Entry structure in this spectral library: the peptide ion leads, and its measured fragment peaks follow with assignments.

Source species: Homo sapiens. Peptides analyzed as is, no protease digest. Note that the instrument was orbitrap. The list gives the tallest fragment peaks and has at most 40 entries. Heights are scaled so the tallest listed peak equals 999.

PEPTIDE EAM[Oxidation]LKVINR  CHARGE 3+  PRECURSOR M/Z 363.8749
[
84.044(111) (immonium E-H2O)
84.081(103) (immonium K-NH3)
86.097(317) (immonium L/I)
102.056(43) (a1)
110.072(54)
120.081(33)
122.082(32)
129.103(303)
136.076(31)
155.082(154)
173.129(58)
175.119(139) (y1)
183.077(46) (b2-H2O)
197.128(32)
217.472(33)
242.187(51) (internal LK)
272.136(89) (y2-NH3)
289.162(297) (y2)
289.687(113)
299.526(35)
330.112(326) (b3-H2O)
371.751(40) (y6 2+)
376.744(88)
401.237(47)
402.247(401) (y3)
415.201(35)
443.196(33) (b4-H2O)
448.784(38)
501.316(368) (y4)
507.293(202)
606.359(39)
612.384(87) (y5-NH3)
625.341(36)
629.411(204) (y5)
666.352(37)
670.364(54) (b6-H2O)
691.447(67)
825.530(258) (y7-CH4SO)
889.529(107) (y7)
1007.599(999)
]
Certainty: 0.99

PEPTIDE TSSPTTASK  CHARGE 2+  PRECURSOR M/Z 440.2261
[
70.066(251) (immonium P)
72.082(317)
74.061(579) (a1)
84.045(165)
84.081(212) (immonium K-NH3)
86.097(82)
102.056(214)
110.071(89)
116.071(114)
129.103(335) (y1-H2O)
143.082(161)
147.113(94) (y1)
157.097(89) (internal SP-CO)
159.077(157) (internal AS)
161.093(523) (a2)
171.077(284) (b2-H2O)
175.120(94)
185.092(141) (internal SP)
189.087(348) (b2)
234.144(89) (y2)
258.108(143) (b3-H2O)
261.156(149)
305.181(70) (y3)
346.183(82) (y7 2+)
369.174(67)
371.682(74)
379.160(88)
406.228(144) (y4)
422.205(89)
458.223(70) (internal PTTAS)
507.277(159) (y5)
535.248(140)
604.332(999) (y6)
622.280(426)
661.327(70)
673.354(939) (y7-H2O)
691.364(659) (y7)
721.349(78)
778.398(167) (y8)
786.458(194)
]
Certainty: 0.99

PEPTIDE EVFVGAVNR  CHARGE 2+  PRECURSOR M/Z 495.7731
[
70.066(42)
72.081(206) (immonium V)
86.097(77)
102.056(24) (a1)
110.072(87)
120.081(463) (immonium F)
173.129(27)
175.119(90) (y1)
183.113(105)
201.124(432) (a2)
211.108(59) (b2-H2O)
219.150(202) (internal VF-CO)
229.118(227) (b2)
247.143(49) (internal VF)
272.135(40) (y2-NH3)
289.162(32) (y2)
320.173(29)
348.168(90)
358.176(82) (b3-H2O)
359.064(26)
376.185(65) (b3)
388.231(60) (y3)
391.241(80)
397.023(66)
419.203(66)
459.270(74) (y4)
474.307(52)
477.049(32)
499.261(26) (y5-NH3)
516.289(999) (y5)
518.271(24)
573.373(91)
615.358(343) (y6)
644.410(144)
762.423(505) (y7)
890.397(29)
955.097(61)
989.458(79)
991.118(152)
1027.139(48)
]
Certainty: 0.99

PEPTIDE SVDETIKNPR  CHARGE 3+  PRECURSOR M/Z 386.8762
[
84.044(40) (immonium E-H2O)
84.081(49) (immonium K-NH3)
86.097(161) (immonium L/I)
87.056(72) (immonium N)
110.072(83)
114.092(88)
116.071(70)
129.103(139)
136.076(44)
159.113(999) (a2)
175.087(87)
175.119(114) (y1)
183.113(56)
187.108(130) (b2)
187.144(55)
189.088(37)
201.123(58)
204.050(52)
217.082(134) (internal DE-CO)
245.077(186) (internal DE)
257.659(37) (y4 2+)
272.172(118) (y2)
328.115(96) (internal DET-H2O)
346.125(121) (internal DET)
465.764(36)
492.243(42)
514.311(473) (y4)
557.306(43)
627.395(217) (y5)
629.300(70)
694.365(100)
710.434(36) (y6-H2O)
728.442(500) (y6)
821.464(56)
839.475(178) (y7-H2O)
857.483(166) (y7)
954.501(176) (y8-H2O)
968.502(35)
972.512(988) (y8)
1071.577(156) (y9)
]
Certainty: 0.99

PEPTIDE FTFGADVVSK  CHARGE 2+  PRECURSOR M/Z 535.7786
[
74.060(72) (immonium T)
86.097(232)
120.081(999) (immonium F)
129.103(66) (y1-H2O)
136.076(80)
167.056(177)
173.129(70)
175.120(97)
176.107(402)
187.108(60) (internal VS)
201.123(54)
213.087(91)
215.140(63)
221.129(658) (a2)
231.115(146) (b2-H2O)
234.145(132) (y2)
239.095(89)
249.124(214) (b2)
299.062(912)
333.213(142) (y3)
343.163(69) (internal GADV)
359.029(116)
371.175(58)
391.165(54) (internal FGAD)
399.272(57)
415.037(287)
432.284(73) (y4)
442.229(52)
462.234(59)
484.325(233)
490.230(127)
618.346(86) (y6)
654.431(158)
675.371(580) (y7)
741.463(362)
822.438(645) (y8)
828.468(234)
840.535(123)
923.487(126) (y9)
1069.573(489)
]
Certainty: 0.99

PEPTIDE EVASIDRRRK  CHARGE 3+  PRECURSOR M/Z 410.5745
[
102.056(34) (a1)
129.103(31) (y1-H2O)
175.120(26)
183.113(156)
201.124(166) (a2)
211.108(27) (b2-H2O)
229.119(21) (b2)
334.537(18) (y8 3+)
456.778(35) (y7-H2O 2+)
457.273(53) (y7-NH3 2+)
469.312(39) (internal RRR)
487.321(31)
533.307(30)
541.831(24) (y9-H2O 2+)
598.391(48) (y4-NH3)
615.417(185) (y4)
631.388(42)
695.406(18)
784.453(30)
795.460(36)
813.470(52)
821.364(16)
837.482(91)
838.470(17)
855.491(155)
873.508(48)
895.529(25)
930.563(20) (y7)
941.569(29)
959.579(24)
966.564(89)
983.589(334) (y8-H2O)
984.577(166) (y8-NH3)
1001.598(125) (y8)
1066.591(44)
1083.617(334)
1100.668(45) (y9)
1193.674(161)
1211.699(999)
1229.712(160) (precursor)
]
Certainty: 0.99